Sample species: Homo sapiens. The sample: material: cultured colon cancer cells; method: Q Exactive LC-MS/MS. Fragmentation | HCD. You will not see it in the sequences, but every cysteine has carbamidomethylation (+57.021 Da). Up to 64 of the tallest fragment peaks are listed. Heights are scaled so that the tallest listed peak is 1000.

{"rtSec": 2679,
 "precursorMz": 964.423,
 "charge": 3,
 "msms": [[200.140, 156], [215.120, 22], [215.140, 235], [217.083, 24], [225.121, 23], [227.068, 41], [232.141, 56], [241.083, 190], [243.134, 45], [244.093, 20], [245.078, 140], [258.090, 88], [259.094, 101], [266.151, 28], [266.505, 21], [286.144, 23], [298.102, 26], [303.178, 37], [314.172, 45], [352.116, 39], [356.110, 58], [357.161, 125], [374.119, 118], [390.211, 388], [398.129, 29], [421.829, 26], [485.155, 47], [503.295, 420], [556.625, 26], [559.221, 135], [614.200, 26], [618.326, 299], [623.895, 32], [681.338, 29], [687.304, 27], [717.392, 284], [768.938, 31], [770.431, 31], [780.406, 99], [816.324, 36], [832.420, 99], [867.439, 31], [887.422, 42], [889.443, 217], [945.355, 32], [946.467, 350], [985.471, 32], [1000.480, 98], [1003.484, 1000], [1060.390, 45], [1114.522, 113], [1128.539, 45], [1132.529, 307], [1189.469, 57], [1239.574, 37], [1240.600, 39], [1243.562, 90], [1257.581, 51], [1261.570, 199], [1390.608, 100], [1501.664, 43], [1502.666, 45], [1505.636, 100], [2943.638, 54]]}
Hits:
  EIAKPCVSDQEEDEEEGGGDVDISAGR (near certain, 99%)
Mods: only the fixed ones; Elemental formula: C115H183N33O52S; Calculated monoisotopic mass: 2890.2411 Da; Share of listed intensity explained: 89%; Protein match: Protein unc-119 homolog B (UNC119B, A6NIH7); Taxon: Homo sapiens; Precursor neutral mass: 2890.247 Da; Order taken from the database: E1-I2, K4-D9, G26-R27
Annotation: internal AK (200.14), a2 (215.14), internal ED-CO (217.08), b2-H2O (225.12), internal ED-H2O (227.07), y2 (232.14), internal EE-H2O (241.08), b2 (243.13), internal DQ (244.09), internal ED (245.08), internal PC (258.09), internal EE (259.09), y3 (303.18), b3 (314.17), internal EED-H2O (356.11), internal PCV (357.16), internal EED (374.12), y4 (390.21), y5 (503.30), internal PCVSD (559.22), y6 (618.33), b6-H2O (681.34), y7 (717.39), b7-H2O (780.41), y8 (832.42), b8-H2O (867.44), y9 (889.44), y10 (946.47), y11-H2O (985.47), b9 (1000.48), y11 (1003.48), y12-H2O (1114.52), b10 (1128.54), y12 (1132.53), b11-H2O (1239.57), y13-H2O (1243.56), b11 (1257.58), y13 (1261.57), y14 (1390.61), b13 (1501.66), b13 13C (1502.67), y15 (1505.64)